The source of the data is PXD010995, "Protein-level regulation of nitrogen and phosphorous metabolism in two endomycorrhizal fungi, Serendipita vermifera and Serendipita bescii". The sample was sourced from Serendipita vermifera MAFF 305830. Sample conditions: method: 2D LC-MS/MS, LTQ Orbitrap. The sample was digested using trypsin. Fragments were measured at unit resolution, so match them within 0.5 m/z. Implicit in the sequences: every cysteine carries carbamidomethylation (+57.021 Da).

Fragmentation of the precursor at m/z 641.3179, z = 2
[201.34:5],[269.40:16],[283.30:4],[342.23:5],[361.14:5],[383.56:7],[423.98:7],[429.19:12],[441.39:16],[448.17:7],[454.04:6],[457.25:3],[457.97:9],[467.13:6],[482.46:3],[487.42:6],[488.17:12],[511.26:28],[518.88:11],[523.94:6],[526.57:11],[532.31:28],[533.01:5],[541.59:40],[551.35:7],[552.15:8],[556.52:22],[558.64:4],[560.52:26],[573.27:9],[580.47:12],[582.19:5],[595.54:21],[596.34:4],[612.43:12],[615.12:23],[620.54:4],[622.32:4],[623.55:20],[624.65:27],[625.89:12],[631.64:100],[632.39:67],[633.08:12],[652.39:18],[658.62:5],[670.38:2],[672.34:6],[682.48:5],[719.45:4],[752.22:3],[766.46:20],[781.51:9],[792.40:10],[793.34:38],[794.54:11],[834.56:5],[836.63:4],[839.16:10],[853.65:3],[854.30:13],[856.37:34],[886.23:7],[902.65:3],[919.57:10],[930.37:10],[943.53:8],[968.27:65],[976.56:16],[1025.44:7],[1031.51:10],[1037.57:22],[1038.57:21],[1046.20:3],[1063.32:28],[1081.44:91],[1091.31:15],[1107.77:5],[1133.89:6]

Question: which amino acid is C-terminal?
K = lysine.

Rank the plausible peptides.
SLLDSNGFSDVK, confident

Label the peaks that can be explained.
201.34 -> b2, 361.14 -> y3, 429.19 -> b4, 448.17 -> y4, 541.59 -> y10(2+), 595.54 -> y5, 596.34 -> y5+i, 612.43 -> b6-H2O, 652.39 -> y6, 670.38 -> b7-NH3, 766.46 -> y7, 834.56 -> b8, 853.65 -> y8, 968.27 -> y9, 1081.44 -> y10

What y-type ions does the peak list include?
y3, y4, y5, y6, y7, y8, y9 and y10.

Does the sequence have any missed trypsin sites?
Zero.